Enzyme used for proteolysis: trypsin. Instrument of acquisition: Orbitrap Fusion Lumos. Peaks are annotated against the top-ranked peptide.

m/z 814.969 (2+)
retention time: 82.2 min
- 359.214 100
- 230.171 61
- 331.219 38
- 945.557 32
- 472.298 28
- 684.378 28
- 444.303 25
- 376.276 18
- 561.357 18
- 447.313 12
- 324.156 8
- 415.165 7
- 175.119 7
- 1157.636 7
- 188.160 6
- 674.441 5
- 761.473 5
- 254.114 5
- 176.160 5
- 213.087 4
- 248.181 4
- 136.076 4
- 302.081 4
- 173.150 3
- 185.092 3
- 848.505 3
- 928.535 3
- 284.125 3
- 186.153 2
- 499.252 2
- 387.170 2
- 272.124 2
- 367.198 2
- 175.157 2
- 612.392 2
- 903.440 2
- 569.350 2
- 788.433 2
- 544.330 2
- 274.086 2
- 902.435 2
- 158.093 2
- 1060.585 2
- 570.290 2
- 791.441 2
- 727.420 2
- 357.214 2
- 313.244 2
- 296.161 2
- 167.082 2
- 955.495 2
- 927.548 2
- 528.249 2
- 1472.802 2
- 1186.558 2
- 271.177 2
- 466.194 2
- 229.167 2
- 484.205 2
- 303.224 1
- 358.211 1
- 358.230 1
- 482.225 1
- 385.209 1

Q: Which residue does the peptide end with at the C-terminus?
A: K = lysine.

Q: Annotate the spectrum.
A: 167.082 = internal-PS-H2O | 185.092 = internal-PS | 213.087 = internal-PD | 230.171 = cleaved tag | 254.114 = internal-PSS-H2O | 272.124 = internal-PSS | 331.219 = a1 | 359.214 = b1 | 376.276 = y1 | 385.209 = internal-PSSI | 444.303 = a2 | 447.313 = y2 | 472.298 = b2 | 484.205 = internal-PDPSS | 499.252 = internal-PSSIN | 544.330 = y3-NH3 | 561.357 = y3 | 569.350 = b3 | 570.290 = internal-PSSINA | 674.441 = y4 | 684.378 = b4 | 761.473 = y5 | 848.505 = y6 | 927.548 = y7-H2O | 928.535 = y7-NH3 | 945.557 = y7 | 955.495 = b7 | 1060.585 = y8 | 1157.636 = y9

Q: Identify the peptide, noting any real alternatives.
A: [+229.1629]-EIPDPSSINAK[+229.1629] [almost certain]

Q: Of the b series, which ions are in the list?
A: b1, b2, b3, b4 and b7.

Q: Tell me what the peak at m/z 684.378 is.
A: m/z: 684.378 | Ion: b4 | Description: the first 4 residues (EIPD), charge 1+

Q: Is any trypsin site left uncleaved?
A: There are none.

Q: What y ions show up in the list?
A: y1, y2, y3, y4, y5, y6, y7, y8 and y9.